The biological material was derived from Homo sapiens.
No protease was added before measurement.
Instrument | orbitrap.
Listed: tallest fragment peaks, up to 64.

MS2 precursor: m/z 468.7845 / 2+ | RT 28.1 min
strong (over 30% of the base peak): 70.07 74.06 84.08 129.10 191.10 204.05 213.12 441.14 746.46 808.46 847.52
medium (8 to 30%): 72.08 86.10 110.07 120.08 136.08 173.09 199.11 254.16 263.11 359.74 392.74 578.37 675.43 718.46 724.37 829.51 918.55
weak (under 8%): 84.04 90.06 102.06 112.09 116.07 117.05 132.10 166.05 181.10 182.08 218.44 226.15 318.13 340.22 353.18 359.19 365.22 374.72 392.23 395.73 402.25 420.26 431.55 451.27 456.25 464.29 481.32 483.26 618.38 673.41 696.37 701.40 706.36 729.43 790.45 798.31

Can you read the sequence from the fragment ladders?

Since the precursor at m/z 468.7845 has charge 2+, its neutral mass is 935.554 Da.

y series, C-terminal residue first, counted from water plus a proton (19.018):
y1 90.06: +71.04 = A
y2 191.10: +101.04 = T
y4 359.19: +168.09 = a mass that would fit A + P
y5 456.25: +97.06 = P
y 808.46: +352.21 = a stretch of undetermined residues
Between the last y ion and the whole peptide (MH+): 128.10 = K

b ions, from the N-terminus, starting at a proton (1.007):
b2 226.15: +225.14 = a mass that would fit K + P
b4 481.32: +255.17 = a mass that would fit R + V
b5 578.37: +97.05 = P
b6 675.43: +97.06 = P
b7 746.46: +71.03 = A
b8 847.52: +101.06 = T
Subtracting water and the last b ion from MH+: 71.03 = A

The complement of y 808.46 lies 97.04 from b 226.15: P

So far the sequence reads KP{255.17}PPATA, with masses in place of the unread parts.

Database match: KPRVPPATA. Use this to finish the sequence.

The gap of 255.17 is RV, calculated 255.170.
Its calculated mass is 935.555 Da, and the precursor gives 935.554.

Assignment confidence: 99%
Interpreted peaks:
mz,ion
746.46,b7
84.08,Imm-K-NH3
70.07,Imm-P
191.10,y2
847.52,b8
808.46,y8
74.06,Imm-T
578.37,b5
675.43,b6
718.46,a7
254.16,internal PR
829.51,b8-H2O
72.08,Imm-V
173.09,y2-H2O
729.43,b7-NH3
790.45,y8-H2O
112.09,Imm-R-NH3
365.22,b3-NH3
226.15,b2
90.06,y1
481.32,b4
395.73,y8-H2O(2+)
456.25,y5
359.19,y4
464.29,b4-NH3